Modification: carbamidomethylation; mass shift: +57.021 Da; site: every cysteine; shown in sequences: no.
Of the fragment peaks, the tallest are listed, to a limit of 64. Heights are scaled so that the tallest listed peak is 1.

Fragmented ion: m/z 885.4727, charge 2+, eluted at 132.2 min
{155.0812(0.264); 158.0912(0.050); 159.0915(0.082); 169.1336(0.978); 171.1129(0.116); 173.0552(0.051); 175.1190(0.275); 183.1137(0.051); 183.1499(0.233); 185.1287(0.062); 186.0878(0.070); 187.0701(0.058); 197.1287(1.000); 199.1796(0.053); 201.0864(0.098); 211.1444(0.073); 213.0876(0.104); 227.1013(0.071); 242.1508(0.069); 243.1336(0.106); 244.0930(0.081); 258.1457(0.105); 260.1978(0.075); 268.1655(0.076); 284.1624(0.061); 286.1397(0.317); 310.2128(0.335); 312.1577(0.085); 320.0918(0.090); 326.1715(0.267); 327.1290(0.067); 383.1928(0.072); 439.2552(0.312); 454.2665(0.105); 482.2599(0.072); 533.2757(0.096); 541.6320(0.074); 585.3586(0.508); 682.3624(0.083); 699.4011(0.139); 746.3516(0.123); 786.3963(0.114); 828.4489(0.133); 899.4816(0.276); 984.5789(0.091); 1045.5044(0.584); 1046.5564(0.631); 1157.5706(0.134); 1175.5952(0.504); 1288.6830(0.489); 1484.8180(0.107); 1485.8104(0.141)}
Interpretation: DGLPVLEFAENPDILK
Match confidence: confident, 99%
Alternatives: none in contention
Modifications: none; Calculated mass: 1768.9247 Da; Precursor error: +3.5 ppm; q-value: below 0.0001; Neutral mass: 1768.931 Da; Stretches of unproven order: D1-G2, P12-I14, L15-K16
Annotation: 260.1978 -> y2 | 585.3586 -> y5 | 699.4011 -> y6 | 828.4489 -> y7 | 899.4816 -> y8 | 1046.5564 -> y9 | 1175.5952 -> y10 | 1288.6830 -> y11 | 1484.8180 -> y13 | 173.0552 -> b2 | 286.1397 -> b3 | 383.1928 -> b4 | 482.2599 -> b5 | 1157.5706 -> y10-H2O | 258.1457 -> a3 | 454.2665 -> a5 | 268.1655 -> internal GLP | 310.2128 -> internal LPV | 326.1715 -> internal PDI | 327.1290 -> internal NPD | 439.2552 -> internal PVLE | 1485.8104 -> y13 13C

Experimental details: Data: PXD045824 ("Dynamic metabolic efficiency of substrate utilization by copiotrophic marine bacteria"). Species listed for the study: Alteromonas macleodii and Ruegeria pomeroyi DSS-3. Protease for the digest: trypsin. The mass spectrometer used for acquisition was Orbitrap Fusion.